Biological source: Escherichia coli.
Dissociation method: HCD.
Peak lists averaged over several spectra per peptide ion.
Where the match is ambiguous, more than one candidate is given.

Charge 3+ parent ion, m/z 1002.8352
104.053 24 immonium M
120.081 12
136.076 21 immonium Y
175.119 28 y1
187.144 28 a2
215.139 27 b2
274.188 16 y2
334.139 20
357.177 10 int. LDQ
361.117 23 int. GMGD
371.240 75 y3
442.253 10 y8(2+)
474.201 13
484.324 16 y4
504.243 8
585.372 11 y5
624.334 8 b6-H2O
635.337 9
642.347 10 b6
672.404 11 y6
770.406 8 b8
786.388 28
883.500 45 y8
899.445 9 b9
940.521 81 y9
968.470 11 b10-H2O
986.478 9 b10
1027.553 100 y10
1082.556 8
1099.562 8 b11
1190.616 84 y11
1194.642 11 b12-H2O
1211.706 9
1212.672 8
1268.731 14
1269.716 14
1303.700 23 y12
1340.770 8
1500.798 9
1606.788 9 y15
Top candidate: TILDQAGAESLLGMGDMLYSGPNSTLPVR
Chance of being right: 99%
Modified residues: none
Elemental formula: C129H212N34O44S2
Calculated monoisotopic mass: 3005.4838 Da
Explained intensity: 82%
Taxon: Escherichia coli
Order not shown by the fragments: T1-I2, L3-A6, G7-A8, L12-M14, G15-M17, P22-N23